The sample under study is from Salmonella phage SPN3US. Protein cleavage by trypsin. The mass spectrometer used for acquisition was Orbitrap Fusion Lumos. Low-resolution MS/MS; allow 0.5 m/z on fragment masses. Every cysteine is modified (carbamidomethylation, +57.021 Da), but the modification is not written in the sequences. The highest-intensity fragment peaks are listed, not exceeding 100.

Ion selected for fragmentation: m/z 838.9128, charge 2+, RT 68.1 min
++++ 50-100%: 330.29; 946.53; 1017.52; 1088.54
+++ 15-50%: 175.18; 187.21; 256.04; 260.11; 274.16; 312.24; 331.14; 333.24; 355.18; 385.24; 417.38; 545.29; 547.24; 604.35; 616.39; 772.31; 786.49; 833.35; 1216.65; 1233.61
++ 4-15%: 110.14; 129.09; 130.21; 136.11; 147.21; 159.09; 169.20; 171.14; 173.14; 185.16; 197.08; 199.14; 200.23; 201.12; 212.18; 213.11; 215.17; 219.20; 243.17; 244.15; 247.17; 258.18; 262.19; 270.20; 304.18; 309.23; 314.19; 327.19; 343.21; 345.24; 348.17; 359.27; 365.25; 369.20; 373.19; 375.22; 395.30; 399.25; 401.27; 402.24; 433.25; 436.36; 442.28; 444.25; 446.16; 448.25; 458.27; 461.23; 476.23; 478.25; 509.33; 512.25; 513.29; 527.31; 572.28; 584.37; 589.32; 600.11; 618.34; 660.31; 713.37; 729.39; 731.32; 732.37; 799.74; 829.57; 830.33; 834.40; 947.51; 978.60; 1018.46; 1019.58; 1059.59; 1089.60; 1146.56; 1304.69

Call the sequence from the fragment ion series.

Charge 2+ and m/z 838.9128 put the neutral mass of the precursor at 1675.811 Da.

y ladder, starting at 19.018 for water plus a proton, read from the C-terminus:
y1 175.18: +156.16 = R
y2 304.18: +129.00 = E
y3 417.38: +113.20 = L/I
y4 545.29: +127.91 = K/Q
y5 616.39: +71.10 = A
y6 729.39: +113.00 = L/I
y7 786.49: +57.10 = G
y8 946.53: +160.04 = C(+57.02)
y9 1017.52: +70.99 = A
y10 1088.54: +71.02 = A
y11 1216.65: +128.11 = K/Q
MH+ minus the last y ion: 460.17 = a gap that this step does not resolve

b-ion series, N-terminus onward, starting at 1.007 (a proton):
b2 215.17: +214.16 = a gap that could be D + V, or L/I + T
b3 330.29: +115.12 = D
b4 461.23: +130.94 = M
b5 589.32: +128.09 = K/Q
b6 660.31: +70.99 = A
b7 731.32: +71.01 = A

Together the steps give [gap 214.16]DM(K/Q)AACGLA(K/Q)LER, with each open stretch written as its mass. Leu and Ile weigh the same, so both are written L.

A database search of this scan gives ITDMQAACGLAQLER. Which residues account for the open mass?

IT weighs 214.132, for the gap of 214.16.
Peptide mass: 1675.802 Da (calculated).

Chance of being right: 90%
Marked peaks:
- y1, 175.18
- a2, 187.21
- b2-H2O, 197.08
- b2, 215.17
- y2, 304.18
- b3-H2O, 312.24
- b3, 330.29
- y3-H2O, 399.25
- y3, 417.38
- a4, 433.25
- b4, 461.23
- y9++, 509.33
- y4-H2O, 527.31
- y4, 545.29
- b5-NH3, 572.28
- b5, 589.32
- y5, 616.39
- b6, 660.31
- b7-H2O, 713.37
- y6, 729.39
- b7, 731.32
- y7, 786.49
- y8, 946.53
- y8 isotope, 947.51
- y9, 1017.52
- y9 isotope, 1018.46
- y10, 1088.54
- y10 isotope, 1089.60
- y11, 1216.65